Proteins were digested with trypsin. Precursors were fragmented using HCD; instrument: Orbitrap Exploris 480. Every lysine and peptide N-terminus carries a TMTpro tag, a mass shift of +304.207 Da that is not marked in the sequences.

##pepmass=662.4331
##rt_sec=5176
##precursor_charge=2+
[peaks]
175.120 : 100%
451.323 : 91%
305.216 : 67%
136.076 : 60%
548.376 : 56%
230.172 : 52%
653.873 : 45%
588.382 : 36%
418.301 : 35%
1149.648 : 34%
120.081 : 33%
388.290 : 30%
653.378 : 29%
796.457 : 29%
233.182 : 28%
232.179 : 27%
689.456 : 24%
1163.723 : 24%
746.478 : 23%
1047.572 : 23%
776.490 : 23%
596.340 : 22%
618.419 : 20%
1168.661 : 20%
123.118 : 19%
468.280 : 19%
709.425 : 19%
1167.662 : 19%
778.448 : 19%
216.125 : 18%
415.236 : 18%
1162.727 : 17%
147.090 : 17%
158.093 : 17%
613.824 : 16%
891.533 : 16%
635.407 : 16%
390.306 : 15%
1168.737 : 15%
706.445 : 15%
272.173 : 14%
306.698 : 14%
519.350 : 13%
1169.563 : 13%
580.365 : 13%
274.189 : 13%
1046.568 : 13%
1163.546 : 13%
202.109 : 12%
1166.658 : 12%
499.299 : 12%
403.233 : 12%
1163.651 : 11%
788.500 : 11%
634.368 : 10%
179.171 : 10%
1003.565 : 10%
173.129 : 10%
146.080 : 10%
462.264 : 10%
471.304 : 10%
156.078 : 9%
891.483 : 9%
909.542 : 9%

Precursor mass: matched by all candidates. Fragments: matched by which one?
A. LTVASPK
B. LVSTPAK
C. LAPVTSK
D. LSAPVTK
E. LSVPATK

Answer A: LTVASPK. Matched b and y ions: 9 for A, 2 for B, 2 for C, 2 for D and 2 for E.

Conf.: high, 99%
Explained peaks: 451.323 y(1), 305.216 intact tag, 548.376 y(2), 418.301 b(1), 689.456 b(4), 776.490 b(5), 618.419 b(3), 635.407 y(3), 390.306 a(1), 706.445 y(4), 519.350 b(2)